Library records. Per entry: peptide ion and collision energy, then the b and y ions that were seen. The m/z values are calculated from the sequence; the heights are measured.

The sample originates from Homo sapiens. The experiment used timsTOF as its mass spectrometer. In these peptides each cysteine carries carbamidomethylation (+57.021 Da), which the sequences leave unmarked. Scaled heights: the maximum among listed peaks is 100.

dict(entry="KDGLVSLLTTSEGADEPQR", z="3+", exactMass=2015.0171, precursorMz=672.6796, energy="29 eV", peakList=[(303.178, 58, "y2"), (357.213, 32, "b7++"), (400.230, 41, "y3"), (413.755, 58, "b8++"), (414.235, 24, "b4"), (513.303, 23, "b5"), (514.803, 34, "b10++"), (529.273, 25, "y4"), (545.244, 35, "y10++"), (558.319, 49, "b11++"), (595.768, 48, "y11++"), (600.335, 30, "b6"), (644.300, 21, "y5"), (651.351, 34, "b13++"), (652.310, 60, "y12++"), (686.870, 18, "b14++"), (713.419, 22, "b7"), (715.337, 74, "y6"), (772.358, 100, "y7"), (808.904, 38, "b16++"), (826.503, 73, "b8"), (901.401, 31, "y8"), (927.551, 18, "b9"), (988.433, 16, "y9"), (1028.599, 41, "b10"), (1089.481, 27, "y10"), (1115.631, 15, "b11"), (1190.528, 32, "y11"), (1244.673, 49, "b12")])

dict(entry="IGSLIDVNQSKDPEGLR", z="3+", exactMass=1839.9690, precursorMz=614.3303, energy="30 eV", peakList=[(258.145, 13, "b3"), (345.224, 8, "y3"), (371.229, 19, "b4"), (451.241, 15, "y8++"), (474.267, 17, "y4"), (515.270, 27, "y9++"), (571.320, 100, "y5"), (572.291, 35, "y10++"), (599.340, 14, "b6"), (621.826, 24, "y11++"), (679.339, 67, "y12++"), (686.347, 29, "y6"), (698.408, 30, "b7"), (735.881, 27, "y13++"), (792.423, 28, "y14++"), (814.442, 15, "y7"), (835.939, 38, "y15++"), (864.450, 85, "y16++"), (901.474, 37, "y8"), (940.510, 18, "b9"), (1027.542, 7, "b10"), (1029.532, 17, "y9"), (1143.575, 11, "y10"), (1242.644, 24, "y11"), (1357.671, 7, "y12"), (1470.755, 9, "y13")])

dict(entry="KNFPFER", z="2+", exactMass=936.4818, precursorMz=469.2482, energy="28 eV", peakList=[(304.162, 46, "y2"), (390.214, 54, "b3"), (451.230, 29, "y3"), (548.283, 87, "y4"), (695.351, 70, "y5"), (763.377, 17, "b6"), (809.394, 100, "y6")])

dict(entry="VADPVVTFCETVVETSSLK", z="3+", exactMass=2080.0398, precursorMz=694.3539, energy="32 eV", peakList=[(347.229, 40, "y3"), (383.193, 25, "b4"), (434.261, 31, "y4"), (482.261, 14, "b5"), (482.271, 36, "y9++"), (535.309, 26, "y5"), (581.329, 33, "b6"), (626.808, 22, "y11++"), (664.351, 20, "y6"), (682.377, 31, "b7"), (700.342, 56, "y12++"), (750.866, 26, "y13++"), (763.420, 100, "y7"), (829.445, 29, "b8"), (849.935, 37, "y15++"), (862.488, 34, "y8"), (898.461, 31, "y16++"), (963.536, 44, "y9"), (989.476, 20, "b9"), (1092.578, 25, "y10"), (1118.519, 17, "b10"), (1219.566, 15, "b11"), (1318.635, 34, "b12"), (1500.725, 24, "y13")])

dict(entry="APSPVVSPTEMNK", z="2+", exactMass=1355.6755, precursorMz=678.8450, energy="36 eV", peakList=[(256.129, 90, "b3"), (353.182, 100, "b4"), (452.250, 40, "b5"), (905.440, 93, "y8"), (965.494, 30, "b10"), (1004.508, 93, "y9"), (1101.561, 59, "y10"), (1188.593, 33, "y11")])

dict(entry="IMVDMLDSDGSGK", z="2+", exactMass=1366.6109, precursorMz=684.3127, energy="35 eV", peakList=[(204.134, 9, "y2"), (245.132, 21, "b2"), (291.166, 12, "y3"), (344.200, 35, "b3"), (348.188, 9, "y4"), (459.227, 35, "b4"), (463.215, 9, "y5"), (550.247, 38, "y6"), (590.268, 25, "b5"), (665.274, 100, "y7"), (703.352, 25, "b6"), (778.358, 92, "y8"), (818.379, 13, "b7"), (905.411, 6, "b8"), (909.398, 37, "y9"), (1020.438, 8, "b9"), (1024.425, 74, "y10"), (1077.459, 15, "b10"), (1123.494, 84, "y11"), (1164.491, 23, "b11"), (1254.534, 16, "y12")])

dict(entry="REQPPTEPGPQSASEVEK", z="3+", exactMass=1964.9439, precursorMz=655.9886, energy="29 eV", peakList=[(414.210, 46, "b3"), (439.217, 36, "y8++"), (468.233, 32, "b8++"), (487.743, 43, "y9++"), (496.743, 25, "b9++"), (511.262, 26, "b4"), (516.254, 39, "y10++"), (545.270, 31, "b10++"), (564.780, 100, "y11++"), (591.298, 20, "y5"), (608.315, 52, "b5"), (609.299, 43, "b11++"), (629.302, 31, "y12++"), (662.336, 21, "y6"), (679.825, 35, "y13++"), (709.363, 11, "b6"), (728.352, 58, "y14++"), (749.368, 32, "y7"), (776.878, 29, "y15++"), (838.405, 45, "b7"), (845.905, 45, "b16++"), (877.426, 25, "y8"), (974.479, 20, "y9"), (992.480, 23, "b9"), (1031.500, 45, "y10"), (1128.553, 12, "y11"), (1455.696, 12, "y14")])

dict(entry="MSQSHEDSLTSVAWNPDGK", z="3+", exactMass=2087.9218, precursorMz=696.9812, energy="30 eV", peakList=[(416.214, 54, "y4"), (443.725, 68, "y8++"), (451.669, 43, "b8++"), (508.211, 99, "b9++"), (530.257, 86, "y5"), (537.764, 43, "y10++"), (558.735, 71, "b10++"), (571.229, 48, "b5"), (594.306, 40, "y11++"), (602.251, 48, "b11++"), (687.304, 42, "b13++"), (716.336, 100, "y6"), (787.373, 92, "y7"), (815.299, 23, "b7"), (828.387, 48, "y15++"), (837.365, 71, "b15++"), (886.442, 53, "y8"), (902.331, 40, "b8"), (935.932, 33, "y17++"), (973.474, 55, "y9"), (1015.415, 71, "b9"), (1074.521, 50, "y10"), (1116.463, 31, "b10"), (1203.495, 28, "b11"), (1302.563, 33, "b12"), (1373.600, 28, "b13")])

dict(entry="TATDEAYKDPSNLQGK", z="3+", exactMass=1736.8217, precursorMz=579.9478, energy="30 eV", peakList=[(274.140, 30, "b3"), (332.193, 34, "y3"), (372.206, 40, "y7++"), (389.167, 34, "b4"), (429.719, 55, "y8++"), (445.277, 14, "y4"), (493.767, 41, "y9++"), (498.219, 32, "b9++"), (518.209, 28, "b5"), (559.320, 26, "y5"), (575.299, 41, "y10++"), (589.246, 15, "b6"), (610.817, 67, "y11++"), (646.352, 20, "y6"), (675.338, 57, "y12++"), (703.825, 19, "b13++"), (732.852, 23, "y13++"), (743.405, 44, "y7"), (783.376, 100, "y14++"), (818.894, 60, "y15++"), (858.432, 28, "y8"), (986.527, 16, "y9"), (1149.590, 23, "y10"), (1179.516, 24, "b11"), (1220.627, 10, "y11")])